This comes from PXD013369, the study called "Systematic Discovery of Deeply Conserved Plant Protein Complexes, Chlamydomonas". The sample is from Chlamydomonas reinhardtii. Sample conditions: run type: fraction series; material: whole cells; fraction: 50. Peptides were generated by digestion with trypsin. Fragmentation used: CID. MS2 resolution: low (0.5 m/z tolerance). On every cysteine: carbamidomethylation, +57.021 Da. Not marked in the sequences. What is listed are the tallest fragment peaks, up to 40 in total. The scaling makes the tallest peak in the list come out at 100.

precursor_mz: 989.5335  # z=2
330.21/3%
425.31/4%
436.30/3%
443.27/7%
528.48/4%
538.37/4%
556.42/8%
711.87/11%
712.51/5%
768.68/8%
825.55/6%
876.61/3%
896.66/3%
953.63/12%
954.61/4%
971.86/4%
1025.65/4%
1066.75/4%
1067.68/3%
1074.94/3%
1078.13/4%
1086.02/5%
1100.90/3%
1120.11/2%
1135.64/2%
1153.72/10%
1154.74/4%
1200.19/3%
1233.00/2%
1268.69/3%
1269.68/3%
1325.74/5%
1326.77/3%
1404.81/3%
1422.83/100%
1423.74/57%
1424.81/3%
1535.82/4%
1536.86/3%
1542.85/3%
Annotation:
ion	m/z
y4	436.30
y8	896.66
y9	953.63
y10	1066.75
y12	1268.69
y13	1325.74
y14	1422.83
y14++	711.87
y15	1535.82
y15++	768.68
y17++	876.61
b4	443.27
b5	556.42
b10	1025.65
b15	1542.85
y14-H2O	1404.81
b4-H2O	425.31
b5-H2O	538.37
a5	528.48
y11 or b12	1153.72
y9 M+1	954.61
y10 M+1	1067.68
y12 M+1	1269.68
y13 M+1	1326.77
y14 M+1	1423.74
y15 M+1	1536.86
Candidate peptides:
1. ILSELPGDSLGAYIISMAK (0.99)
Mods: none
Calculated monoisotopic mass: 1977.0493 Da
Precursor error: +1.6 ppm
Cleavages seen: 9 of 18
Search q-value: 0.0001
Observed mass: 1977.052 Da
Order taken from the database: S3-E4, D8-S9, A12-I15, S16-K19